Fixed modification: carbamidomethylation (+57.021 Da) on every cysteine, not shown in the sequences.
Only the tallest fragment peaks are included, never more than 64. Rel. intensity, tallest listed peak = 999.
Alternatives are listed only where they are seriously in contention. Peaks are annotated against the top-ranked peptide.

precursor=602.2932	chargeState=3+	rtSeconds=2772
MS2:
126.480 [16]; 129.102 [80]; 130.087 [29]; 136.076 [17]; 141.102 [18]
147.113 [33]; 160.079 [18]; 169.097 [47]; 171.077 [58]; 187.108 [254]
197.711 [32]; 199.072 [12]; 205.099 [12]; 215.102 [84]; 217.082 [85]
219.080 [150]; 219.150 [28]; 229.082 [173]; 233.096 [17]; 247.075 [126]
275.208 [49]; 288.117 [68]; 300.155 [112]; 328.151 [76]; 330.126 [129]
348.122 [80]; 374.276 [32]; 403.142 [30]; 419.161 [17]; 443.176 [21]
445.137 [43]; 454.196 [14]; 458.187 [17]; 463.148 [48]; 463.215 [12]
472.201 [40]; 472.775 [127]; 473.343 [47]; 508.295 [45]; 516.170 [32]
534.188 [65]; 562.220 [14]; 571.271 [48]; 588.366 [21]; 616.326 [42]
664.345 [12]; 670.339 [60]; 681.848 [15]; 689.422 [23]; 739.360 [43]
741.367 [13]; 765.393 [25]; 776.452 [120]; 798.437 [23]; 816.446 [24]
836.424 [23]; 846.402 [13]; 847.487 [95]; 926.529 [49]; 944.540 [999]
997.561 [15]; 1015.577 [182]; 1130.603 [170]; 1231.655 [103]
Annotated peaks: 147.113 is y1 +K; 275.208 is y2 +K; 374.276 is y3 +V; 473.343 is y4 +V; 588.366 is y5 +D; 689.422 is y6 +T; 776.452 is y7 +S; 847.487 is y8 +A; 944.540 is y9 +P; 472.775 is y9^2; 1015.577 is y10 +A; 508.295 is y10^2; 1130.603 is y11 +D; 1231.655 is y12 +T; 616.326 is y12^2; 681.848 is y13^2 +M; 739.360 is y14^2 +D; 846.402 is y16^2 +DV; 229.082 is b2 +[+42.0106]-AD; 328.151 is b3 +V; 443.176 is b4 +D; 129.102 is y1-H2O; 130.087 is y1-NH3; 926.529 is y9-H2O; 997.561 is y10-H2O; 300.155 is a3; 141.102 is internal-AP-CO; 169.097 is internal-AP; 187.108 is internal-DV-CO; 199.072 is internal-TD-H2O; 205.099 is internal-MT-CO; 215.102 is internal-DV; 217.082 is internal-TD; 219.080 is internal-DM-CO; 233.096 is internal-MT; 247.075 is internal-DM; 288.117 is internal-TDA; 348.122 is internal-DMT; 419.161 is internal-MTDA; 463.148 is internal-DMTD; 472.201 is internal-PASTD; 571.271 is internal-PASTDV
Best candidate: [+42.0106]-ADVDMTDAPASTDVVKK
Assignment confidence: confident
Mods: acetylation on the N-terminus
Formula: C75H125N19O30S
Error: +1.0 ppm
Matched intensity: 84%
Bonds covered: 16 of 16
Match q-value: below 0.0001
Protein: RING-type domain-containing protein (SMACR_07095, A0A8S8ZRB0)

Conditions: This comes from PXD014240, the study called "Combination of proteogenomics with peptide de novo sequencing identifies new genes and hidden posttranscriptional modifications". Material from Sordaria macrospora was analysed. The sample: strain: R19027 (wild type); genotype: wild type; genome: PRJNA391581; material: mycelium; time: 7 days; medium: BMM liquid medium; method: trypsin digestion, pH 8. Proteolysis: trypsin.